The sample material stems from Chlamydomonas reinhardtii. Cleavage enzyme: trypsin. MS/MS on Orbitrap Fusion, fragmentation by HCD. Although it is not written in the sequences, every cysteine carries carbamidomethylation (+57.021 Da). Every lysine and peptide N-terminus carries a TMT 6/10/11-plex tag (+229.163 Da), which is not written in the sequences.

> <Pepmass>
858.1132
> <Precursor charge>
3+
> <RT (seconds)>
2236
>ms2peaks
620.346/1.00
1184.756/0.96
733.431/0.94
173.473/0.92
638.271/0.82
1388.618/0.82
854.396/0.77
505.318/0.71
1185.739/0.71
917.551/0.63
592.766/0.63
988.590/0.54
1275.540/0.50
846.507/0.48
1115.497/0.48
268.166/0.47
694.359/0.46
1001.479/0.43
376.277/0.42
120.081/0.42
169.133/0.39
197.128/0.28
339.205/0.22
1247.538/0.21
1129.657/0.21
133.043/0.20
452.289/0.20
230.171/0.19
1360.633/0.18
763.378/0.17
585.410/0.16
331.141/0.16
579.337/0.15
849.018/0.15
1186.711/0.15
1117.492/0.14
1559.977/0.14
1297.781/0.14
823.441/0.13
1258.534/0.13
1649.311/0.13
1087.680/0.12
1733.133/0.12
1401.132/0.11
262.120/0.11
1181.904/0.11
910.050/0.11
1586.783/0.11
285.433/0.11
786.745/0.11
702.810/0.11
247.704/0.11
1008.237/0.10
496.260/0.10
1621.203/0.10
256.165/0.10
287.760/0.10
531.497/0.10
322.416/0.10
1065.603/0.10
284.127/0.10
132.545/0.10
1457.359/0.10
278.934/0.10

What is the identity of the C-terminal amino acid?
Lysine, K.

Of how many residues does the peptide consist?
18 residues in total.

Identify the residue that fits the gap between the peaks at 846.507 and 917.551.
For a gap of 71.044, the match is alanine (A), with residue mass 71.037.

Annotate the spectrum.
376.277 y1 +K
505.318 y2 +E
620.346 y3 +D
733.431 y4 +I
846.507 y5 +L
917.551 y6 +A
988.590 y7 +A
1297.781 y10 +LPV
579.337 b3 +TFT
694.359 b4 +D
854.396 b5 +C
1001.479 b6 +F
1115.497 b7 +N
1275.540 b8 +C
1388.618 b9 +L
1247.538 a8
169.133 internal PV-CO
197.128 internal PV
256.165 internal AAL
262.120 internal FN
268.166 internal PVA
339.205 internal PVAA
452.289 internal PVAAL
120.081 imm. F
133.043 imm. C(cam)
230.171 cleaved tag

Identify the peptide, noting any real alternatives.
TFTDCFNCLPVAALIDEK - very strong, 99%

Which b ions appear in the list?
b3, b4, b5, b6, b7, b8 and b9.

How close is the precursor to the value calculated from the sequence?
Taking 858.1112 as the calculated m/z, the error equals +2.3 ppm.

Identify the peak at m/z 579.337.
What appears at m/z 579.337 is b3, namely the first 3 residues (TFT), charge 1+.

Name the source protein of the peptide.
Serine/threonine-protein phosphatase (CHLRE_06g292550v5, Q9XGU3), residues 148 to 165.